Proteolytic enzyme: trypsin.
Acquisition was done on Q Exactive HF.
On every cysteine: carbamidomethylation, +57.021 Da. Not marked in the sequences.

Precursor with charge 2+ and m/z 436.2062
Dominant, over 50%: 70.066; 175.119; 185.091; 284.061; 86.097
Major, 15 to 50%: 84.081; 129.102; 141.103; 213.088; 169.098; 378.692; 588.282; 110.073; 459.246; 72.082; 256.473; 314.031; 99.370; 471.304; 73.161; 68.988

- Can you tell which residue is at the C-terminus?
  R (arginine).

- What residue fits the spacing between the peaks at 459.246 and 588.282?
  Gap of 129.036 observed, consistent with residue mass 129.043 for glutamate (E).

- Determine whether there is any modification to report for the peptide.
  No, nothing to report.

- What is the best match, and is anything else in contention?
  * DPAEFHR [99%]

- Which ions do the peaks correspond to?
  Imm-P at 70.066, y1 at 175.119, a2 at 185.091, int(PA-28) at 141.103, b2 at 213.088, int(PA) at 169.098, y6^2+ at 378.692, y4 at 588.282, Imm-H at 110.073, y3 at 459.246

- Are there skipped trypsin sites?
  No site was missed.

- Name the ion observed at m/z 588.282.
  m/z 588.282 is assigned as y4, that is, the last 4 residues (EFHR), charge 1+.

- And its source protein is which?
  Rhodanese-like domain (SPD_0590, A0A0H2ZLF6, Streptococcus pneumoniae), residues 50 to 56.